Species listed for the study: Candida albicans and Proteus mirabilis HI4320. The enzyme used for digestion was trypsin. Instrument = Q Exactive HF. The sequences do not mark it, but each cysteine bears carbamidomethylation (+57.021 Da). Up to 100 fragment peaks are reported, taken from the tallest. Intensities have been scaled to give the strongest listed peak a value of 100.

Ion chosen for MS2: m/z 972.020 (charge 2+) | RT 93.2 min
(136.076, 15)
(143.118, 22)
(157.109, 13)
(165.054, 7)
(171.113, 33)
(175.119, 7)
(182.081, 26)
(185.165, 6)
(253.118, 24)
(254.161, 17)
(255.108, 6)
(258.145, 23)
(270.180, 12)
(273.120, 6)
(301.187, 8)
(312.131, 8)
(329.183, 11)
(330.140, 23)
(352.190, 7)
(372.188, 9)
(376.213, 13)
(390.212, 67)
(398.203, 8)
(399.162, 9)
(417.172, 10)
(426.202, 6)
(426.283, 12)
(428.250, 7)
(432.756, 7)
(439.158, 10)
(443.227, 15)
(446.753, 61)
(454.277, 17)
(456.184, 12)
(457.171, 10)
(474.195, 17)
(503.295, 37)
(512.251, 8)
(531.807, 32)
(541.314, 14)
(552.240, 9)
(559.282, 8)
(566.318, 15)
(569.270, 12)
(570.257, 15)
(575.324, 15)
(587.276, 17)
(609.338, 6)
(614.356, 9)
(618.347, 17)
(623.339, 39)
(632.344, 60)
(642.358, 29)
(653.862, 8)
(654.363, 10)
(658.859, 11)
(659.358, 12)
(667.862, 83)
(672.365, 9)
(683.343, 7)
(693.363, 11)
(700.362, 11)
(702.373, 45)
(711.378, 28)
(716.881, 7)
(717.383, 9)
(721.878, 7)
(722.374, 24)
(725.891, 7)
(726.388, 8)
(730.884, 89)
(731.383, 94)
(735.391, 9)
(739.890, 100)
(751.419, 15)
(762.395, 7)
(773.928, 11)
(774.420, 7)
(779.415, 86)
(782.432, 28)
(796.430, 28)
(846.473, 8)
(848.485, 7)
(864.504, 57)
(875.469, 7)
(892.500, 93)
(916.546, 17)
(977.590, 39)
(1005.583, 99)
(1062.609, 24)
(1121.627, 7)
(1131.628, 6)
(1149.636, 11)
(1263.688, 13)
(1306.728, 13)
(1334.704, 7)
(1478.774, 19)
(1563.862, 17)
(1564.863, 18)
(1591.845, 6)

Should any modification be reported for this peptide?
Negative.

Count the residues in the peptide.
It contains 19 residues.

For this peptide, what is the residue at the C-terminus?
It is tyrosine (Y).

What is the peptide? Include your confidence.
RPSISTHLLGSNASGIVAY, 99%

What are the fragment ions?
182.081 y_1; 253.118 y_2; 352.190 y_3; 254.161 b_2; 454.277 b_4; 541.314 b_5; 642.358 b_6; 779.415 b_7; 892.500 b_8; 1005.583 b_9; 503.295 b_9(2+); 1062.609 b_10; 531.807 b_10(2+); 1149.636 b_11; 575.324 b_11(2+); 1263.688 b_12; 632.344 b_12(2+); 667.862 b_13(2+); 711.378 b_14(2+); 1478.774 b_15; 739.890 b_15(2+); 1591.845 b_16; 796.430 b_16(2+); 693.363 y_14-NH3(2+); 762.395 b_7-NH3; 875.469 b_8-NH3; 1131.628 b_11-H2O; 566.318 b_11-H2O(2+); 623.339 b_12-H2O(2+); 658.859 b_13-H2O(2+); 702.373 b_14-H2O(2+); 730.884 b_15-H2O(2+); 731.383 b_15-NH3(2+); 426.283 a_4; 751.419 a_7; 864.504 a_8; 977.590 a_9; 1563.862 a_16; 143.118 internal-LG-CO; 171.113 internal-LG; 255.108 internal-SNA-H2O; 258.145 internal-LGS; 270.180 internal-GIV; 273.120 internal-SNA; 329.183 internal-ASGI; 330.140 internal-GSNA; 372.188 internal-LGSN; 136.076 imm Y; 659.358 b_13-H2O(2+) isotope; 1564.863 a_16 isotope

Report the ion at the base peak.
At m/z 739.890: b_15(2+), corresponding to the first 15 residues (RPSISTHLLGSNASG), charge 2+.

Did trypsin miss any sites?
There are none.

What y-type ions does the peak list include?
y1, y2 and y3.

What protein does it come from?
Universal stress protein (uspG1, B4EX84, Proteus mirabilis), residues 118 to 136.